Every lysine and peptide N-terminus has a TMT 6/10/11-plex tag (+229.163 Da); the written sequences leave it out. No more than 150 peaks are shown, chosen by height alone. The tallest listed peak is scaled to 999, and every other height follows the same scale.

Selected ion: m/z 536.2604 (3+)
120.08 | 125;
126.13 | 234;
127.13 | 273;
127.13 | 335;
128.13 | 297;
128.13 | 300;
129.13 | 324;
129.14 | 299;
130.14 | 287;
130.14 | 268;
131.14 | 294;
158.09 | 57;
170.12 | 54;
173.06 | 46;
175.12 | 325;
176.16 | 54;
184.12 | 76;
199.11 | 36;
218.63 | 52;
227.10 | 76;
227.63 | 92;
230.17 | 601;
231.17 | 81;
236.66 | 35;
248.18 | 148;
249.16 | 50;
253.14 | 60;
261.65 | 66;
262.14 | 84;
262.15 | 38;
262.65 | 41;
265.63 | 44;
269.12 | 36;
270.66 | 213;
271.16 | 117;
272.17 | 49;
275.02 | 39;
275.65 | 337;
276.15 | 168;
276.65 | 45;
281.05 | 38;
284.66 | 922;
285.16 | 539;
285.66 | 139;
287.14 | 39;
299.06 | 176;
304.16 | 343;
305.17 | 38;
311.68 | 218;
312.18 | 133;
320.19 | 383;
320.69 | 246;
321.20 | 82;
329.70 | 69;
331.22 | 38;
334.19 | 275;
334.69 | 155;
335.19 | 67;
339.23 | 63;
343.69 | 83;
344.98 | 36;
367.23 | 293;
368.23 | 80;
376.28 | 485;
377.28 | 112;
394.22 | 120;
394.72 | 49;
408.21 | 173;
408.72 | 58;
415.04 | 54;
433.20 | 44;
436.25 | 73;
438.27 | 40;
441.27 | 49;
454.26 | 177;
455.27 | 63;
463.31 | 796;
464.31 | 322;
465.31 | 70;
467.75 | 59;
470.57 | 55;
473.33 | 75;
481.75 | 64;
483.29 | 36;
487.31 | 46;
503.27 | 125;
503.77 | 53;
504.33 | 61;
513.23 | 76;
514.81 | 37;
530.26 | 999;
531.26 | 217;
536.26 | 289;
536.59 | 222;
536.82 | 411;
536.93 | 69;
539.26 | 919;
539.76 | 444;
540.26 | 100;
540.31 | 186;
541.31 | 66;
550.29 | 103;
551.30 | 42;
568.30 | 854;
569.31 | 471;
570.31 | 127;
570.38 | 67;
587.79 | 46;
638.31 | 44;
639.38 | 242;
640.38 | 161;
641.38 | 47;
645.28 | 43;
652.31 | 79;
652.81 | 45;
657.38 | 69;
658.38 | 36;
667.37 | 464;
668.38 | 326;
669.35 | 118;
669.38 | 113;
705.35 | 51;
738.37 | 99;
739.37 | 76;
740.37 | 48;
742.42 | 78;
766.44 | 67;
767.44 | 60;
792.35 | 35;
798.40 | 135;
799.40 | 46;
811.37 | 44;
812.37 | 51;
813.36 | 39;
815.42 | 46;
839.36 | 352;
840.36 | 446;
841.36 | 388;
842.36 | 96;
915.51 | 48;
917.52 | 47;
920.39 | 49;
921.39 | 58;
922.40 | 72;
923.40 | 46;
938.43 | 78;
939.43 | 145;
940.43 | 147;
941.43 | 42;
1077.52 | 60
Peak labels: 175.12 -> y1 +R, 304.16 -> y2 +E, 433.20 -> y3 +E, 530.26 -> y4 +P, 265.63 -> y4^2+, 645.28 -> y5 +D, 792.35 -> y6 +F, 921.39 -> y7 +E, 343.69 -> b4^2+, 815.42 -> b5 +E, 408.21 -> b5^2+, 481.75 -> b6^2+ +F, 1077.52 -> b7 +D, 539.26 -> b7^2+, 587.79 -> b8^2+ +P, 652.31 -> b9^2+ +E, 158.09 -> y1-17, 287.14 -> y2-17, 513.23 -> y4-17, 483.29 -> b2-17, 540.31 -> b3-17, 270.66 -> b3-17^2+, 669.35 -> b4-17, 798.40 -> b5-17, 536.26 -> prec^3+, 120.08 -> imm. F, 230.17 -> intact tag, 126.13 -> tag reporter, 127.13 -> tag reporter, 127.13 -> tag reporter, 128.13 -> tag reporter, 128.13 -> tag reporter, 129.13 -> tag reporter, 129.14 -> tag reporter, 130.14 -> tag reporter, 130.14 -> tag reporter, 131.14 -> tag reporter, 231.17 -> intact tag iso1, 271.16 -> b3-17^2+ iso1, 305.17 -> y2 iso1, 408.72 -> b5^2+ iso1, 531.26 -> y4 iso1, 536.59 -> prec^3+ iso1, 536.93 -> prec^3+ iso2, 539.76 -> b7^2+ iso1, 540.26 -> b7^2+ iso2, 541.31 -> b3-17 iso1, 652.81 -> b9^2+ iso1, 799.40 -> b5-17 iso1
Top hit: RNGEEFDPEER
Probability: 99%
Could also be: none found
PTMs: only the fixed ones | Chemical formula: C64[13C]4H104N19[15N]O25 | Intensity explained: 40% | Cleavages seen: 7 of 10 | Protein: Protein Obscurin (Obsc, A8DYP0) | Residues: 1243-1253 | Observed mass: 1605.759 Da | Order not fixed by the main ion series: R1-E4

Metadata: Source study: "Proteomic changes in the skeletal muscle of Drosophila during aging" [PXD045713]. Material from Drosophila melanogaster was analysed. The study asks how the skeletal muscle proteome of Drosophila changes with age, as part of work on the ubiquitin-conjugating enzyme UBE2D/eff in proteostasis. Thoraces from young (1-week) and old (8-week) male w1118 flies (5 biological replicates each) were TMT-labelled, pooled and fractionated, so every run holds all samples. Conditions of this sample: run type: fraction series; strain: w1118; material: thorax (skeletal muscle), male; mixed conditions: age 1 week and 8 weeks; fraction: 13. Proteolysis was carried out with trypsin. Spectra were recorded on Orbitrap Fusion using HCD fragmentation.